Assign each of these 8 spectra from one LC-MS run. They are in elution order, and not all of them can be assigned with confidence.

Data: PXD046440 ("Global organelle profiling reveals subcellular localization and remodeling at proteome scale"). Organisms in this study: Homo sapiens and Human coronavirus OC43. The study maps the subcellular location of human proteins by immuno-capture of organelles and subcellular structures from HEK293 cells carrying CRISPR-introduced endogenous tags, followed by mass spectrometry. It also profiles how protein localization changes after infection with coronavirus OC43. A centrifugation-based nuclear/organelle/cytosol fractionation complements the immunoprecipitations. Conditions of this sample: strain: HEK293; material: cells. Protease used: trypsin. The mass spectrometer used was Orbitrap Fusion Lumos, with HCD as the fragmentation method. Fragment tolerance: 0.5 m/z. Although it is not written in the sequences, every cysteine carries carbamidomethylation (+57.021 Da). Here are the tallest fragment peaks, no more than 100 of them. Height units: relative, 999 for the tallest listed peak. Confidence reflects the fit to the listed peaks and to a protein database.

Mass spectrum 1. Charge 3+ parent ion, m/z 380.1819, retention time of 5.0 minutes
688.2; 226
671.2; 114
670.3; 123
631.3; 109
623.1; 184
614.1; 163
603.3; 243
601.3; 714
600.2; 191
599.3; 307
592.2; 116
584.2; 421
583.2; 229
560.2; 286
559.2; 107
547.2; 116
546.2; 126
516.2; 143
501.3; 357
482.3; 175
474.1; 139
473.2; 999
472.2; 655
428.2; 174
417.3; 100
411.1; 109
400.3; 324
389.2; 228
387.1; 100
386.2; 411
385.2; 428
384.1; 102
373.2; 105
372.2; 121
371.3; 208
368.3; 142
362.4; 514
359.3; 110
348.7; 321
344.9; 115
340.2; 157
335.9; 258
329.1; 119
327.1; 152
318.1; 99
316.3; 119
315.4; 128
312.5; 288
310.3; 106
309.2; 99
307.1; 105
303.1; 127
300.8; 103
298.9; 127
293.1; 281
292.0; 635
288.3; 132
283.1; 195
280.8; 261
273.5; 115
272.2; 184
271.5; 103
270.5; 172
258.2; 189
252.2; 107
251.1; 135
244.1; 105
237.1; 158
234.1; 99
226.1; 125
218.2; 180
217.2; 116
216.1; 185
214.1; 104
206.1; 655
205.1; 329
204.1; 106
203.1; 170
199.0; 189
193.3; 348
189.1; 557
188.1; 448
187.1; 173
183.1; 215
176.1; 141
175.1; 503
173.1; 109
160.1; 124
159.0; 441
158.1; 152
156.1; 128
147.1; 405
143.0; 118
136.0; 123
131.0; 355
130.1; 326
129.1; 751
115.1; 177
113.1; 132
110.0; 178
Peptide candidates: none found

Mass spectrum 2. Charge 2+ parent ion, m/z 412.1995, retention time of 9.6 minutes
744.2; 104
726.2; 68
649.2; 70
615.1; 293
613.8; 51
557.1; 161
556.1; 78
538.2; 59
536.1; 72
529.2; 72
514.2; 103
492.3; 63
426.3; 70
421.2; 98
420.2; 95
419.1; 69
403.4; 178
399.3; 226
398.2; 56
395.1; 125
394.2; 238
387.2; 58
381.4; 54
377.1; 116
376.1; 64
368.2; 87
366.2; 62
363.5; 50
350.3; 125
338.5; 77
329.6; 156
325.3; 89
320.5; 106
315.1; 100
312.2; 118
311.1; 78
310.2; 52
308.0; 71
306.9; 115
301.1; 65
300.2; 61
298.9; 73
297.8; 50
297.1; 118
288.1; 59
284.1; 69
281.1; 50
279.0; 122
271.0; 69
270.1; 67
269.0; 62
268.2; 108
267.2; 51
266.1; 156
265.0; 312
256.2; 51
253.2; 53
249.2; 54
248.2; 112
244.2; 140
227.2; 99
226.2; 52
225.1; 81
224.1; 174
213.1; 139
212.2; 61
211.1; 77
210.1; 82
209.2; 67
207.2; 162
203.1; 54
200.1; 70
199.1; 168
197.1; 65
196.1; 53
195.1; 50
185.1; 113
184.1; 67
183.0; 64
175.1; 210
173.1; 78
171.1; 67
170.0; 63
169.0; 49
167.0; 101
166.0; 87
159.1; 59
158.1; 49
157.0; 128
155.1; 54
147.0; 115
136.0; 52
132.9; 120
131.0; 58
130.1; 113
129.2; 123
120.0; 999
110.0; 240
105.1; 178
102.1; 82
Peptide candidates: no peptide assigned

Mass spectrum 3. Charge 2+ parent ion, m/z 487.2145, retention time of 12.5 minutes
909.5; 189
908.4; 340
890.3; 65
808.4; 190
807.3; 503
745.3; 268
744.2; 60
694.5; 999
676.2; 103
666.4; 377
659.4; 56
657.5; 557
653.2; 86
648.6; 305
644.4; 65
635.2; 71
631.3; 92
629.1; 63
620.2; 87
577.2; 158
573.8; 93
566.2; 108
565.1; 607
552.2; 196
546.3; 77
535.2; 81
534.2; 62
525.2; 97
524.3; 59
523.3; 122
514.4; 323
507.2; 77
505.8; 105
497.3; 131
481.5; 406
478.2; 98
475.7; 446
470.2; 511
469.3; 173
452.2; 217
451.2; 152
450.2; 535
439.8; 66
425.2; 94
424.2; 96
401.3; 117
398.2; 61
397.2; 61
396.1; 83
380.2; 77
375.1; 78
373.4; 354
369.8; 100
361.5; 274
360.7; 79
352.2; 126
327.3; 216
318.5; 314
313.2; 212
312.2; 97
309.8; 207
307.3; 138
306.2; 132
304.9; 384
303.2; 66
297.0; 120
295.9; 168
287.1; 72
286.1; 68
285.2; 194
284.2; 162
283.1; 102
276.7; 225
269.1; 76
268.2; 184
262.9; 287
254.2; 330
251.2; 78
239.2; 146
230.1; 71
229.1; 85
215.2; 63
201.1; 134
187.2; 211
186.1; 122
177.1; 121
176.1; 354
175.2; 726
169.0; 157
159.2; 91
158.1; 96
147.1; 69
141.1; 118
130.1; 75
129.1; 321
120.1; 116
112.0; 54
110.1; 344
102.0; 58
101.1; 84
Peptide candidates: no peptide assigned

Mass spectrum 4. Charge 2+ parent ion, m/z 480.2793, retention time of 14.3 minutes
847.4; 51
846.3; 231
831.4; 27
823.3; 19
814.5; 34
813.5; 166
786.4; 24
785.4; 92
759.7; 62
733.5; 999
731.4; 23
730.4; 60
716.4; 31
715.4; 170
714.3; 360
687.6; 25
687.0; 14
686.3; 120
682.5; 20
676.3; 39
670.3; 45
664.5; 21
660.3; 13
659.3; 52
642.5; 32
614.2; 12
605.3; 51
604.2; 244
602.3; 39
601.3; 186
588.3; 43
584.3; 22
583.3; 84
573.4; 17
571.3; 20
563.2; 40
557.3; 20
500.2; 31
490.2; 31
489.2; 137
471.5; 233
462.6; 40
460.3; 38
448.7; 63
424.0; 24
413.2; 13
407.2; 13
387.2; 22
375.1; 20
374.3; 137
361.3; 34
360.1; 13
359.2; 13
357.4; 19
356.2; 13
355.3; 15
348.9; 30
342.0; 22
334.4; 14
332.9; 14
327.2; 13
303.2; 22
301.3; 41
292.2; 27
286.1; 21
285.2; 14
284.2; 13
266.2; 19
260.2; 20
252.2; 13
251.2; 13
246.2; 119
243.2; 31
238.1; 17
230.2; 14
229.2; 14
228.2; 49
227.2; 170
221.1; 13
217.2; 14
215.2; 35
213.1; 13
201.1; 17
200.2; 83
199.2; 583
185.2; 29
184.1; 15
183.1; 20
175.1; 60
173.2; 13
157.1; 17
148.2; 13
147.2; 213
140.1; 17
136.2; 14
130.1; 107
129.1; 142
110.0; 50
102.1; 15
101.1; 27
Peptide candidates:
1. QTAAQVTLK (confidence 98%)
Labelled peaks: 101.1: a1, 129.1: y1-H2O, 147.2: y1, 243.2: y2-NH3, 301.3: b3, 361.3: y3, 460.3: y4, 471.5: prec-H2O++, 500.2: b5, 588.3: y5, 642.5: y6-NH3, 659.3: y6, 660.3: y6 13C, 730.4: y7, 731.4: y7 13C, 785.4: a8, 813.5: b8, 831.4: y8

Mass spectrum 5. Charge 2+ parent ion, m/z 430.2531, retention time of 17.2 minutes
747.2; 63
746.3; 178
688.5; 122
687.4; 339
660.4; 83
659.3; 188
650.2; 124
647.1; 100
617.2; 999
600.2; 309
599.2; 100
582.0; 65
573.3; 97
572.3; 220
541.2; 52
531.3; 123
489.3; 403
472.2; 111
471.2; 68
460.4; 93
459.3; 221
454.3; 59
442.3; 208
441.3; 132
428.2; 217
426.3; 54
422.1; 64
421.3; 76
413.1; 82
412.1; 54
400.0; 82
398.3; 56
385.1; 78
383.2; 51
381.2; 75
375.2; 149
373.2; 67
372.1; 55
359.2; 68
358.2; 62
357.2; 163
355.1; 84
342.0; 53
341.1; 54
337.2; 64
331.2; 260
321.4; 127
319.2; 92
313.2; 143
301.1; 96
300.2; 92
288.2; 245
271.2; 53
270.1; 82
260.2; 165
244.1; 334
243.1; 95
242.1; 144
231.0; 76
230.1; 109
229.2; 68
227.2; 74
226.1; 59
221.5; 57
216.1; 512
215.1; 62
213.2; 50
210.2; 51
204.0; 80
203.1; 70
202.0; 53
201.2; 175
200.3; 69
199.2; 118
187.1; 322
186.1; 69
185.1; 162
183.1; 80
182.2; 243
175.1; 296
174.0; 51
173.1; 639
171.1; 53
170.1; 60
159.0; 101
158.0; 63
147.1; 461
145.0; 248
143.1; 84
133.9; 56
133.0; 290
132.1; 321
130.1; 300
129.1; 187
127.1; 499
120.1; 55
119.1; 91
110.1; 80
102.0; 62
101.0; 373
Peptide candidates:
1. ELKNSLR (confidence 85%)
Labelled peaks: 175.1: y1, 215.1: a2, 243.1: b2, 288.2: y2, 375.2: y3, 471.2: y4-H2O, 472.2: y4-NH3, 489.3: y4, 572.3: b5, 573.3: b5 13C, 617.2: y5

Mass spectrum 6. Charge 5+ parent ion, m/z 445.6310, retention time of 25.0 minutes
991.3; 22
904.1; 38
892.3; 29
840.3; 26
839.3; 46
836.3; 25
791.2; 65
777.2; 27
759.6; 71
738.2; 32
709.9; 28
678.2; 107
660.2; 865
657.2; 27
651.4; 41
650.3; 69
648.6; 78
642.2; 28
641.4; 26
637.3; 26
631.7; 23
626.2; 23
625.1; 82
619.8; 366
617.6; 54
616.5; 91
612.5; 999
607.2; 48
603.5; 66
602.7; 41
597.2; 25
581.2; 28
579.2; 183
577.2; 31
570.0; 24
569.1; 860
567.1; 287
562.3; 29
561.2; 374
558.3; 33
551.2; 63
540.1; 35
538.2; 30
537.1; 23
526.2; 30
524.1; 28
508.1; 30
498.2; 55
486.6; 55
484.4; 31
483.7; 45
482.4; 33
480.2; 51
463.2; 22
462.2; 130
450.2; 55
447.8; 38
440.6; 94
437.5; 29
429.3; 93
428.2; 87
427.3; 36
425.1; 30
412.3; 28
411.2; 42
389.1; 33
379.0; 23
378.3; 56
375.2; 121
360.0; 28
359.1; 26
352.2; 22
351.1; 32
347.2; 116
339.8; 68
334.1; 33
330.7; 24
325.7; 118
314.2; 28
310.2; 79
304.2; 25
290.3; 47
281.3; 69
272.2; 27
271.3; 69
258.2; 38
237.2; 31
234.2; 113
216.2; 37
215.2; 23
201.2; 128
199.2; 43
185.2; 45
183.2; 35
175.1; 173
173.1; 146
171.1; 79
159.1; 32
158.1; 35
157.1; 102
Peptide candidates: no confident match

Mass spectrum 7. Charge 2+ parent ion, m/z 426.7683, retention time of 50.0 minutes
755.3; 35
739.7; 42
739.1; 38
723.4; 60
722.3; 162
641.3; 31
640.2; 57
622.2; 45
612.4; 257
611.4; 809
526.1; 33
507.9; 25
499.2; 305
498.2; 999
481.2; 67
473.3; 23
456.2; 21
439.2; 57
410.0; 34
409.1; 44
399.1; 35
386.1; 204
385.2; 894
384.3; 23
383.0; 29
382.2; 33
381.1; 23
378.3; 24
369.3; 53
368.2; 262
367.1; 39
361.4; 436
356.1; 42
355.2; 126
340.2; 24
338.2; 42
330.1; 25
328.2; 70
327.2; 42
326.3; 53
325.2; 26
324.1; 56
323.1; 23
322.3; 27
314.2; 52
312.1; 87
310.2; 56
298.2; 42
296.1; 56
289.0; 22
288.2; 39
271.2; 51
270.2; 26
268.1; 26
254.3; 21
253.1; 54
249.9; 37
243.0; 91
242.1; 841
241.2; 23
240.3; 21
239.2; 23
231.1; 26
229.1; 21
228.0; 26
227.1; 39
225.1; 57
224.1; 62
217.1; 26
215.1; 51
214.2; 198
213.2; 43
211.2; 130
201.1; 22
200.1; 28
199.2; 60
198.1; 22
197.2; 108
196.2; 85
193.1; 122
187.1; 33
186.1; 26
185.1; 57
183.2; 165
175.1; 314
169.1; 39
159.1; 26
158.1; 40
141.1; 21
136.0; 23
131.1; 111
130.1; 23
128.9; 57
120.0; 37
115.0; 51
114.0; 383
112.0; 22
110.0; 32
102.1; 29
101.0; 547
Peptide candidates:
1. [+42.0106]-AQILPIR (confidence 95%)
Labelled peaks: 114.0: b1, 175.1: y1, 214.2: a2, 224.1: b2-H2O, 242.1: b2, 270.2: y2-H2O, 288.2: y2, 338.2: b3-NH3, 355.2: b3, 356.1: b3 13C, 368.2: y3-NH3, 369.3: y3-NH3 13C, 385.2: y3, 386.1: y3 13C, 498.2: y4, 499.2: y4 13C, 611.4: y5, 612.4: y5 13C

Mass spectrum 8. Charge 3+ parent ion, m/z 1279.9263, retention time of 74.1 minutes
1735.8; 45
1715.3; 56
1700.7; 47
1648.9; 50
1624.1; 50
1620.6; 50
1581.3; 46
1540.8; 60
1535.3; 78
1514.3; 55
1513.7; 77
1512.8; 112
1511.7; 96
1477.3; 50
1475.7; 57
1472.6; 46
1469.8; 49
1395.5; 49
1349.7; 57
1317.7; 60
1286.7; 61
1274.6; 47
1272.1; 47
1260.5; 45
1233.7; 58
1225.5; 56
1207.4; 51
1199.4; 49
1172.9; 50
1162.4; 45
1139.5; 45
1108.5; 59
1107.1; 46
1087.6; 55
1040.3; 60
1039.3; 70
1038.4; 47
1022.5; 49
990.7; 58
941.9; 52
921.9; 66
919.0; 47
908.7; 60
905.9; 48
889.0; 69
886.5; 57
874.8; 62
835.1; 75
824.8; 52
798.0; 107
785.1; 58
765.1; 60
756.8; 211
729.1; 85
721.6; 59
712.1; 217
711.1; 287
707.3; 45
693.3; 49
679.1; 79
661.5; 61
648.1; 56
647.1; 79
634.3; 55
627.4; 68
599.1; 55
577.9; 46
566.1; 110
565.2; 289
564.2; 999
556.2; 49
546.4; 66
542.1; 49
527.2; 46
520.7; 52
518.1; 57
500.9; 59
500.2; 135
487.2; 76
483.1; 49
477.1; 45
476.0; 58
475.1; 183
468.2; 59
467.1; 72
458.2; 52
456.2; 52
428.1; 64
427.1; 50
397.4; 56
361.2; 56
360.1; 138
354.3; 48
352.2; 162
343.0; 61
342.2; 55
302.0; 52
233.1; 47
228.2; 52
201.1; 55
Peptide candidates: no peptide assigned